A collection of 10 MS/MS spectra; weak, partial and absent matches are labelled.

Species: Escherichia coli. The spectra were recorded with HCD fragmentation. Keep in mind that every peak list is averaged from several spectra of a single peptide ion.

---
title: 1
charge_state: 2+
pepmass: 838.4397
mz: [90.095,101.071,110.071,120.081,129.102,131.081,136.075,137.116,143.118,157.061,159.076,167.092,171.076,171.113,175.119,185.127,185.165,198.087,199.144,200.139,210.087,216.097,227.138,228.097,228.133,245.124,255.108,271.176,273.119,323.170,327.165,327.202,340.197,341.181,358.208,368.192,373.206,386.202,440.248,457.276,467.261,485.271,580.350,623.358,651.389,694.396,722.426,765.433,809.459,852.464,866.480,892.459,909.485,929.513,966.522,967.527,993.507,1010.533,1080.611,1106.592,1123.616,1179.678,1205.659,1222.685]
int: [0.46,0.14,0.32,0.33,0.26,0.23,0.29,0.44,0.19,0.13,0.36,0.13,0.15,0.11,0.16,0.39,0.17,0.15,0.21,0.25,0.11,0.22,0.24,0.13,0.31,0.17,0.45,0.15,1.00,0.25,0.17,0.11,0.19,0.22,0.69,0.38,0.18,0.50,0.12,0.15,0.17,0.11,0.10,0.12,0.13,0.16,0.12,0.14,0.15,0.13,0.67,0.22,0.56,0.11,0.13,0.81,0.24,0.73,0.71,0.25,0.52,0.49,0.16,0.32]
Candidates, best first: {"SAGGIVLT[+43.0058]GSAAAK[+43.0058]STR[+43.0058]": "90%"}
Protein: Co-chaperonin GroES (groES, P0A6F9)
Position in protein: 21-37
Labelled peaks: 131.081 [a2], 159.076 [b2], 198.087 [b3-H2O], 216.097 [b3], 228.133 [GGI internal], 245.124 [a4], 255.108 [b4-H2O], 273.119 [b4], 327.202 [GGIV internal], 358.208 [a5], 368.192 [b5-H2O], 386.202 [b5], 457.276 [a6], 467.261 [b6-H2O], 485.271 [b6], 1010.533 [b12-H2O]

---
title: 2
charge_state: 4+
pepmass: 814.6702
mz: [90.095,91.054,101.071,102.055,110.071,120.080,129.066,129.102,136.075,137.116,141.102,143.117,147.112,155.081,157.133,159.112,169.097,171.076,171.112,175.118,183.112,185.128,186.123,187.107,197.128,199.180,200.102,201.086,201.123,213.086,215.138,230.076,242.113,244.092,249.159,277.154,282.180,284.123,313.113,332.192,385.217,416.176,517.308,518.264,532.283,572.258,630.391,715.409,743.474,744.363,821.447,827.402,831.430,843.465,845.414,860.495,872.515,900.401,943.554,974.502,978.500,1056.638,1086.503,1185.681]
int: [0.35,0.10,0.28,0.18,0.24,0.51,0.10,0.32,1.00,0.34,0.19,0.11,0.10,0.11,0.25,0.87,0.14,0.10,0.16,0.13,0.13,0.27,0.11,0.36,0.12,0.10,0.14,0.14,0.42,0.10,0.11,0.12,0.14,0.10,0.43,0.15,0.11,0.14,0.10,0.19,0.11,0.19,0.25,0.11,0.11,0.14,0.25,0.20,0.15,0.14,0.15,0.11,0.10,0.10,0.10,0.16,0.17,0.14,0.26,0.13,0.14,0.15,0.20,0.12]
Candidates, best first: {"SVNDVKADEQILDIGDASAQELAEILK[+58.0055]NAK": "60%", "other": "40%"}
Labelled peaks: 101.071 [immonium Q], 102.055 [immonium E], 129.102 [y1-H2O], 147.112 [y1], 159.112 [a2], 169.097 [b2-H2O], 187.107 [b2], 201.123 [y2-NH3], 244.092 [GDA internal], 284.123 [b3-NH3], 332.192 [y3], 416.176 [b4], 1086.503 [b10]

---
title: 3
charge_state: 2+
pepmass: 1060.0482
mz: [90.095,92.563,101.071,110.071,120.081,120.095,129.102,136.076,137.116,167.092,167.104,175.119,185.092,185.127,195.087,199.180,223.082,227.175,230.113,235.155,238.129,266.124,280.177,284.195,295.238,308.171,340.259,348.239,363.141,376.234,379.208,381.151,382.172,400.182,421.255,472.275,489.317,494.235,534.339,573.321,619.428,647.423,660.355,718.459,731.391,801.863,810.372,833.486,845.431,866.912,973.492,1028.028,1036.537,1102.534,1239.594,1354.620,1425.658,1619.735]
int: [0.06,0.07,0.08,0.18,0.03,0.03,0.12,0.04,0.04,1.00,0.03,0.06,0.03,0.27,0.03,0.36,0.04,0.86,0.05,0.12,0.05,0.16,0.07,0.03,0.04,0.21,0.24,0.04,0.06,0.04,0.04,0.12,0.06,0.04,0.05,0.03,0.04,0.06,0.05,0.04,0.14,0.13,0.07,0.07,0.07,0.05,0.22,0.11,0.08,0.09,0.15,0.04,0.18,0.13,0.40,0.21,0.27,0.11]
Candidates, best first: {"ILILH[+57.0215]ADHEQNASTSTVR[+57.0215]": "90%"}
Protein: Citrate synthase (gltA, P0ABH7)
Position in protein: 223-240
Labelled peaks: 101.071 [immonium Q], 110.071 [immonium H], 199.180 [a2], 227.175 [b2], 340.259 [b3], 379.208 [LH[+57.0215]A internal], 381.151 [H[+57.0215]AD internal], 421.255 [ILH[+57.0215] internal], 494.235 [LH[+57.0215]AD internal], 534.339 [LILH[+57.0215] internal], 619.428 [a5], 647.423 [b5], 718.459 [b6], 833.486 [b7]

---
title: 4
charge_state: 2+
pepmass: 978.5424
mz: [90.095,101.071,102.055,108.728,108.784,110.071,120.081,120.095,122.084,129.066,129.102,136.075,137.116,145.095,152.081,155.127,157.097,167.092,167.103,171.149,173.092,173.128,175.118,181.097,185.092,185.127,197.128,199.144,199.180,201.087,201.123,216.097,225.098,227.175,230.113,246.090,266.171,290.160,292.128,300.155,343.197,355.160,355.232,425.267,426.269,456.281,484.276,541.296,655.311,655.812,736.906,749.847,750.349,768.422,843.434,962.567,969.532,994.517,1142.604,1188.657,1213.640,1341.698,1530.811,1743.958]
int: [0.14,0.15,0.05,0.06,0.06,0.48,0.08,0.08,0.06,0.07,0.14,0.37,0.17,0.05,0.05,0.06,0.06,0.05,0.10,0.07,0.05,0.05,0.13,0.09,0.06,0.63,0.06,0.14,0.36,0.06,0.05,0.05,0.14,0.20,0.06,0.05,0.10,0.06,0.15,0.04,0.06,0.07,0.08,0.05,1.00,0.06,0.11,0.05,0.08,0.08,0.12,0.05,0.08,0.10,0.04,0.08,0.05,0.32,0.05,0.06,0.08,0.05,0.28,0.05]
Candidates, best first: {"IIAGEIQAR[+10.0083]PEQVDAAVR[+10.0083]": "90%"}
Protein: Protein YhgF (yhgF, P46837)
Position in protein: 9-26
Labelled peaks: 101.071 [immonium Q], 102.055 [immonium E], 129.066 [AG internal], 185.127 [y1], 199.180 [a2], 227.175 [b2], 300.155 [GEI internal], 355.160 [PEQ internal], 355.232 [b4], 426.269 [y4], 456.281 [a5], 484.276 [b5], 541.296 [y5], 736.906 [y13++], 768.422 [y7], 962.567 [b9], 969.532 [precursor-H2O++], 994.517 [y9], 1188.657 [b11], 1530.811 [b14]

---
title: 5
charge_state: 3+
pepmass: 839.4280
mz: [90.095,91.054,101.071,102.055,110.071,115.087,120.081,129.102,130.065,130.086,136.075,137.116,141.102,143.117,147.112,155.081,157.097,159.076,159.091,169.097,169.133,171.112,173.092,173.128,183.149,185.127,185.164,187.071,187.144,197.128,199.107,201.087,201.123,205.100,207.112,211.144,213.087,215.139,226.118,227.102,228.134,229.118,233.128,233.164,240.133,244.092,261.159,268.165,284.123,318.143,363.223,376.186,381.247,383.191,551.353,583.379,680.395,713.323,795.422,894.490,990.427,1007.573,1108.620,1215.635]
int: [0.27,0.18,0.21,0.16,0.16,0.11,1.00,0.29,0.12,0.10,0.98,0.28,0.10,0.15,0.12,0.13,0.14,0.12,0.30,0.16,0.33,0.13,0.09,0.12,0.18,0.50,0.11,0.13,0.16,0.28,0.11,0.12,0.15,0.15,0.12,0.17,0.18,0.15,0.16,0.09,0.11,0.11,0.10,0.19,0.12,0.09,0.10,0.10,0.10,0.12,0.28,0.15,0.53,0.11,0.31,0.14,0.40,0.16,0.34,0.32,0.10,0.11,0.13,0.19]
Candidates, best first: {"LFDWGGAENLAYATLVDEGIPVR[+10.0083]": "99%"}
Protein: 2-oxoglutarate dehydrogenase E1 component (sucA, P0AFG3)
Position in protein: 590-612
Labelled peaks: 102.055 [immonium E], 120.081 [immonium F], 136.075 [immonium Y], 143.117 [GI-CO internal], 155.081 [AT-H2O internal], 159.076 [EG-CO internal], 159.091 [immonium W], 169.133 [PV-CO internal], 171.112 [GI internal], 173.092 [AT internal], 183.149 [IP-CO internal], 185.127 [y1], 187.071 [EG internal], 187.144 [TL-CO internal], 197.128 [PV internal], 201.087 [AE internal], 211.144 [IP internal], 215.139 [TL internal], 228.134 [NL internal], 233.164 [a2], 244.092 [EN internal], 261.159 [b2], 268.165 [GIP internal], 376.186 [b3], 381.247 [y3], 551.353 [y5], 680.395 [y6], 795.422 [y7], 894.490 [y8], 990.427 [b9], 1007.573 [y9], 1108.620 [y10]

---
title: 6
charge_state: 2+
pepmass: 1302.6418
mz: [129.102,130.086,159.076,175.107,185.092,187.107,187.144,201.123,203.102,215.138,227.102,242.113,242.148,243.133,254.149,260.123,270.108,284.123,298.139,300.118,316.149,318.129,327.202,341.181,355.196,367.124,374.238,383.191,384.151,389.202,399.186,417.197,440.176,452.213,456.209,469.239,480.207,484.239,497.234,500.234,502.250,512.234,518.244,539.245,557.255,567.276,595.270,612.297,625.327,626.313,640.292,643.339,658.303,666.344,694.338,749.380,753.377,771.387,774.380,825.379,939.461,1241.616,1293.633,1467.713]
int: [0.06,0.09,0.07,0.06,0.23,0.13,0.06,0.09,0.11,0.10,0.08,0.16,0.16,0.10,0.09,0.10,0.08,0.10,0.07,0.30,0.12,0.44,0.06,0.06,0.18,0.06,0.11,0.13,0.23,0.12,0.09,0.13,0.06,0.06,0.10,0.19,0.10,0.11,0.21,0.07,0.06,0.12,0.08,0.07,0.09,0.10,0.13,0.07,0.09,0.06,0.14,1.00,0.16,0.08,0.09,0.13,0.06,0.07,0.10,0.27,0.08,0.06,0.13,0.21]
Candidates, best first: {"ER[+10.0083]QEQQEQEAAELQAVTAIAEGR[+10.0083]": "60%", "other": "40%"}
Labelled peaks: 242.148 [y2], 625.327 [y12-H2O++], 939.461 [b16++], 1293.633 [precursor-H2O++]

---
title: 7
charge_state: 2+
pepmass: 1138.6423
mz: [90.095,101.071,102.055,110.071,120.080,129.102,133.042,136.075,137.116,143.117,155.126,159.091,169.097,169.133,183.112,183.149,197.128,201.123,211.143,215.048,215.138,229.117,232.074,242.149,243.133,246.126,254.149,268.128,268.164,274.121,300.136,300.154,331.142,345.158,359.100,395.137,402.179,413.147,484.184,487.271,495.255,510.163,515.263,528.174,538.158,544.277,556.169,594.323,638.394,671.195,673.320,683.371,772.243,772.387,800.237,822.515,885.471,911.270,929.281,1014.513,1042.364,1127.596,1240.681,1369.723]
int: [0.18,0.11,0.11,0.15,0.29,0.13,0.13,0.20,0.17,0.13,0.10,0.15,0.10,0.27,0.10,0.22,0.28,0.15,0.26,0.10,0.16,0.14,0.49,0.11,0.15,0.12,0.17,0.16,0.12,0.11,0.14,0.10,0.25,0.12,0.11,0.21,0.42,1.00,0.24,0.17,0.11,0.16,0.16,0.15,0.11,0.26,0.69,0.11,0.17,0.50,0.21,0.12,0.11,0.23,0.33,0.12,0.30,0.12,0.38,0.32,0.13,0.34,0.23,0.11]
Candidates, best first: {"AC[+57.0215]IGIITNPVNTTVAIAAEVLK[+8.0142]": "90%"}
Protein: Malate dehydrogenase (mdh, P61889)
Position in protein: 112-133
Labelled peaks: 102.055 [immonium E], 133.042 [immonium C(cam)], 137.116 [y1-H2O], 155.126 [y1], 232.074 [b2], 345.158 [b3], 402.179 [b4], 487.271 [a5], 515.263 [b5], 638.394 [y6], 822.515 [y8]

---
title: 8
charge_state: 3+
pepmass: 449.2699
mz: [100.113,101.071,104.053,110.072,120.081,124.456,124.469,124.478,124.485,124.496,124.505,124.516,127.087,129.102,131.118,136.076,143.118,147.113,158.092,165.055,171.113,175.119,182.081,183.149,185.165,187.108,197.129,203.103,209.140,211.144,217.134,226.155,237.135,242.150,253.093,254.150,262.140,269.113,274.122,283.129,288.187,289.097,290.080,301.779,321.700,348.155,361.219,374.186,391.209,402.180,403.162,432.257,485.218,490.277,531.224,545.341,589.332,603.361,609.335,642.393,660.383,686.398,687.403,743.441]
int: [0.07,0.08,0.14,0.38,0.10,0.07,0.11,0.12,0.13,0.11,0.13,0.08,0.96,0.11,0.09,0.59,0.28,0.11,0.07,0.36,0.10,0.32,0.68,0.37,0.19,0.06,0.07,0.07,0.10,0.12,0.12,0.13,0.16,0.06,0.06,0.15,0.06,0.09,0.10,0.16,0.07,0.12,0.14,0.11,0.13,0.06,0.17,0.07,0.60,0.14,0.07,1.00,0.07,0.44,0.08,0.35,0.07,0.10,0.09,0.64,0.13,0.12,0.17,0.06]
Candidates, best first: {"PVH[+57.0215]VLTPIASVR": "55%", "[+57.0215]-PVHVLTPIASVR": "40%"}
The site of the modification is ambiguous.
Protein: NADP-dependent malic enzyme (maeB, P76558)
Position in protein: 730-741
Labelled peaks (top candidate): 110.072 [immonium H], 158.092 [y1-NH3], 175.119 [y1], 197.129 [b2], 321.700 [y6++], 361.219 [y3], 391.209 [b3], 432.257 [y4], 490.277 [b4], 545.341 [y5], 603.361 [b5], 642.393 [y6], 686.398 [b6-H2O], 743.441 [y7]

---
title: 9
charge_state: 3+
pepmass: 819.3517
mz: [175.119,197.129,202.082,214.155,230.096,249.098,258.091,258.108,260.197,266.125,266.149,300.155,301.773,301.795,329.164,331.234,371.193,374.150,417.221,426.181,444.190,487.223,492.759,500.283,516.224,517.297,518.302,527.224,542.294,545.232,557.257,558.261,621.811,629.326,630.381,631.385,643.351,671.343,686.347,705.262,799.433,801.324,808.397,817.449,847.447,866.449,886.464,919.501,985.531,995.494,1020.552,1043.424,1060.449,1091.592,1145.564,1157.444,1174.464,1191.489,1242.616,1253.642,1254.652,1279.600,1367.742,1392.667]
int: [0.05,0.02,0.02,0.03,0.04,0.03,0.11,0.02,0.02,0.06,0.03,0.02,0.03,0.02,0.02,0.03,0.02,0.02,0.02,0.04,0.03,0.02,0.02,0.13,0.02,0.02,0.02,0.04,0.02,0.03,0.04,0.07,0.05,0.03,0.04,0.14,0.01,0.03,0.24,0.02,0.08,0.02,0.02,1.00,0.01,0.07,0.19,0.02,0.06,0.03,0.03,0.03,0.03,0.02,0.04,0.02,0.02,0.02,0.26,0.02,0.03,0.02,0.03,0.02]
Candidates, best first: {"SNQNTC[+57.0215]INQMPCVS[+79.9663]LGEPVER": "99%"}
Protein: DNA-directed RNA polymerase subunit beta (rpoB, P0A8V2)
Position in protein: 759-779
Labelled peaks: 175.119 [y1], 202.082 [b2], 300.155 [LGE internal], 374.150 [NQM internal], 500.283 [y4], 516.224 [C[+57.0215]INQ internal], 527.224 [b5-H2O], 545.232 [b5], 629.326 [y5], 686.347 [y6], 705.262 [b6], 799.433 [y7], 801.324 [b7-NH3], 1043.424 [b9-NH3], 1060.449 [b9], 1174.464 [b10-NH3], 1191.489 [b10]

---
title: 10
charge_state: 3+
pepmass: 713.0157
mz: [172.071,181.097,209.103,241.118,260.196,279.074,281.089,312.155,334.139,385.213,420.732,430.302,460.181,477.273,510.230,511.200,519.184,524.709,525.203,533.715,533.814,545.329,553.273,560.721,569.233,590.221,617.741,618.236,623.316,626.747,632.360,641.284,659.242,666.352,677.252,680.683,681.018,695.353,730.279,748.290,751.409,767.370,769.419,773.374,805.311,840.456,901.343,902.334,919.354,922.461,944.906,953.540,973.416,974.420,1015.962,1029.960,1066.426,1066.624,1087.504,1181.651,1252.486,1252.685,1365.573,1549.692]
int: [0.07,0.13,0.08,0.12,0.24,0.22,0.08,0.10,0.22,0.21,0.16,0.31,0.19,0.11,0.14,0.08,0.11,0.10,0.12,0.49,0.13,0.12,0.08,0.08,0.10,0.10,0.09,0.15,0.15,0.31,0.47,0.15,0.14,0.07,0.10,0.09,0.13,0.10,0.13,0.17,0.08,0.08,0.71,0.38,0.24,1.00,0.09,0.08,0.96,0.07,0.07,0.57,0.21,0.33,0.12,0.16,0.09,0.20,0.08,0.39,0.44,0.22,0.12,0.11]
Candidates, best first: {"KEAS[+79.9663]AGNFADLLAHSDGLIK": "99%"}
Protein: Glutaredoxin 2 (grxB, P0AC59)
Position in protein: 126-145
Labelled peaks: 172.071 [GN internal], 209.103 [AH internal], 241.118 [b2-NH3], 260.196 [y2], 312.155 [b3-NH3], 334.139 [FAD internal], 385.213 [y7++], 420.732 [y8++], 430.302 [y4], 477.273 [y9++], 533.814 [y10++], 545.329 [y5], 632.360 [y6], 751.409 [y7-H2O], 769.419 [y7], 840.456 [y8], 953.540 [y9], 1066.624 [y10], 1181.651 [y11], 1252.685 [y12]